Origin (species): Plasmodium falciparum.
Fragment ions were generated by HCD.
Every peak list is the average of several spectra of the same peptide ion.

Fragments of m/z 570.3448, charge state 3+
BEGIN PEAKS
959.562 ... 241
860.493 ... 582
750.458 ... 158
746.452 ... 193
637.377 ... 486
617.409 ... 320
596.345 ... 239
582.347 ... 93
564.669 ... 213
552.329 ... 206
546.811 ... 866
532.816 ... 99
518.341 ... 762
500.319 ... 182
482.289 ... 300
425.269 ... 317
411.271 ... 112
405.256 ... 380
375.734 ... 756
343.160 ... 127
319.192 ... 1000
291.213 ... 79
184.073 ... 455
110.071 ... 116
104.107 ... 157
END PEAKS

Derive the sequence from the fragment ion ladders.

The precursor sits at m/z 570.3448 with charge 3+, so the neutral mass is 1708.013 Da.

Here is the y series, read from the C-terminus and starting from water plus a proton (19.018):
y1 291.213: +272.195 = K(+144.10)
y2 405.256: +114.043 = N
y3 518.341: +113.085 = L/I
y4 617.409: +99.068 = V
y5 746.452: +129.043 = E
y6 860.493: +114.041 = N
y7 959.562: +99.069 = V
Going from the last y ion to the whole peptide (MH+): 749.46 = a gap (residues unknown)

b series from the N-terminal end, starting value H+ (1.007):
b(n) 500.319: +499.312 = a gap (residues unknown)
b(n) 637.377: +137.058 = H
b(n) 750.458: +113.081 = L/I

Partial sequence: {499.312}HLVNEVLNK(+144.10). L is written for L/I.

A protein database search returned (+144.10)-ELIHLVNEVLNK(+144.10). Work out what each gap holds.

499.312: (+144.10)-ELI, 499.313 by calculation
Whole peptide: calculated 1708.013 Da, measured 1708.013.

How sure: almost certain
Peak identities: 110.071 [imm H], 291.213 [y1], 319.192 [b4^2], 343.160 [internal VNE], 375.734 [b5^2], 405.256 [y2], 425.269 [b6^2], 482.289 [b7^2], 500.319 [b3], 518.341 [y3], 546.811 [b8^2], 564.669 [parent-NH3^3], 596.345 [b9^2], 617.409 [y4], 637.377 [b4], 746.452 [y5], 750.458 [b5], 860.493 [y6], 959.562 [y7]